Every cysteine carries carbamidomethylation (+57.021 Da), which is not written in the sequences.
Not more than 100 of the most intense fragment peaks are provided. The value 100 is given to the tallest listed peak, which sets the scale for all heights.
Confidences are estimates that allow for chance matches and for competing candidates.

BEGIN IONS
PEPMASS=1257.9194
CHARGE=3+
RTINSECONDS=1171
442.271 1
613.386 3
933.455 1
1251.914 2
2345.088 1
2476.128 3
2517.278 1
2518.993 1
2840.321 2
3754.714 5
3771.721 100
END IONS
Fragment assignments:
2345.088: y19+
2476.128: y20+
442.271: b4+
933.455: b8+
1251.914: parent-H2O+++
3771.721: parent+
Proposed peptide: QVTLTCMVTDFMPEDIYVEW[Dioxidation]TNNGKTELNYK
Confidence in the match: 30%
Observed mass: 3770.736 Da

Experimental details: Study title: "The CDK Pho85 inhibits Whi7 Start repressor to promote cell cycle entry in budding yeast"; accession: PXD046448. Organism: Saccharomyces cerevisiae. Sample details: genotype: wild type. Enzyme: trypsin.